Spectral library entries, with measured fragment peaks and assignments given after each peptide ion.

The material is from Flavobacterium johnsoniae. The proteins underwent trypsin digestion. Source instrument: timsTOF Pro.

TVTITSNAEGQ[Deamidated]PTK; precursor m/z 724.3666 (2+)
214.1260	4	?
302.1720	10	b3+
313.1860	5	?
345.2070	8	y3+
347.2180	6	?
397.2440	16	b4-H2O+
403.2160	6	?
454.2170	10	?
498.2960	8	b5-H2O+
499.2470	5	?
516.2980	5	b5+
517.2450	8	y10++
531.2850	20	y5+
549.2470	5	?
567.3120	8	?
572.2540	5	?
602.2890	5	?
615.8140	7	?
622.8010	6	?
653.2680	6	?
660.3390	7	?
673.8060	7	?
687.2730	5	?
707.3500	5	?
715.8710	5	?
731.3590	12	y7+
844.4370	7	?
889.1850	5	?
932.4370	43	y9+
1015.4570	7	y10-H2O+
1017.4560	5	?
1033.4830	100	y10+
1146.5439	36	y11+
1246.6270	6	?
1247.5980	37	y12+
1334.6210	7	?
1405.4930	5	?
1429.7310	29	?
1446.7170	19	?
2255.0249	16	?
Reliability: high

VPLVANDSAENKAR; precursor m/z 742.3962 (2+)
310.2120	8	b3+
314.1170	1	?
353.2590	2	?
381.2520	9	int(PLVA)
409.2770	8	b4+
480.3090	4	b5+
525.1910	1	?
538.2670	2	y10++
539.2550	1	?
587.7950	4	y11++
617.3400	1	y5+
634.7560	1	?
674.8440	1	?
693.3660	5	?
709.3910	2	b7+
734.8720	1	?
757.3960	1	y7-H2O+
775.4070	5	y7+
890.4700	1	?
891.4410	3	?
1004.4670	6	y9+
1007.4930	1	?
1071.5341	2	?
1075.5179	8	y10+
1174.5770	10	y11+
1287.6710	2	y12+
1367.7080	8	y13-NH3+
1384.7209	26	y13+
1466.7650	8	?
1483.7870	100	prec+
1488.7980	3	?
Reliability: very high

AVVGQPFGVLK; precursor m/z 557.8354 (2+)
228.1300	2	?
260.1970	3	y2+
285.1550	6	int(VGQ)
302.1450	6	?
373.2220	7	?
401.2220	3	?
413.1850	3	?
416.2830	10	y4+
427.2680	2	a5+
455.2580	3	b5+
484.2590	2	?
486.3070	6	?
514.3020	6	int(PFGVL)
526.2620	3	?
551.2960	3	?
563.3570	10	y5+
569.2710	3	?
586.3010	9	?
642.3910	6	?
660.4080	100	y6+
685.3680	7	?
699.3800	4	b7+
712.3330	5	?
743.3750	2	?
770.4600	6	?
771.4400	13	y7-NH3+
772.4290	3	?
783.3780	6	?
788.4700	7	y7+
803.4180	6	?
810.4550	5	?
828.4640	7	y8-NH3+
845.4870	70	y8+
847.5030	2	?
855.4720	4	b9+
874.4840	2	?
912.4210	3	?
927.5310	2	y9-NH3+
944.5560	55	y9+
1115.6080	3	?
Reliability: very high